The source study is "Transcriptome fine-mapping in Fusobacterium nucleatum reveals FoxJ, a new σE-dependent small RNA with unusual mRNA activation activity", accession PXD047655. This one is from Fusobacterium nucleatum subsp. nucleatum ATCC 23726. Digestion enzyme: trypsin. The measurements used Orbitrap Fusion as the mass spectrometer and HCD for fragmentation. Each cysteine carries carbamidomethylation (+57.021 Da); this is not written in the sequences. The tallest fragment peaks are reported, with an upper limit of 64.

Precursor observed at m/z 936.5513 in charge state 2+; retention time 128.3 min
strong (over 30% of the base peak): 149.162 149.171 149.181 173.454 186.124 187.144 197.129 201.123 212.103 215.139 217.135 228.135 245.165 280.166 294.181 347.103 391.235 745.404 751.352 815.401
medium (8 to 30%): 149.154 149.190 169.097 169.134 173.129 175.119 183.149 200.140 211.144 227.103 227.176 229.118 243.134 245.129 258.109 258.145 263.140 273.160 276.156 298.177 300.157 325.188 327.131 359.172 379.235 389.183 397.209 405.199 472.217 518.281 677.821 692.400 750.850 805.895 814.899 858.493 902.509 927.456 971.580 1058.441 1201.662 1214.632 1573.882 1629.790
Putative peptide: IGKPYQTILNILLEEK - fairly confident, 90%
Modified residues: none | Elemental formula: C87H146N20O25 | Calculated monoisotopic mass: 1871.0768 Da | Precursor error: +6.0 ppm | Cleavages seen: 6 of 15 | Protein: Putative HAD hydrolase, TIGR01457 family (HMPREF0397_1464, D5RE29) | Protein positions: 177-192 | Measured neutral mass: 1871.088 Da | Order not fixed by the main ion series: I1-K3, P4-I8, N10-L12, E15-K16
Interpreted peaks: {"258.145": "y2-H2O", "276.156": "y2", "379.235": "b4-NH3", "405.199": "y3", "518.281": "y4", "858.493": "y7", "971.580": "y8", "1573.882": "y13"}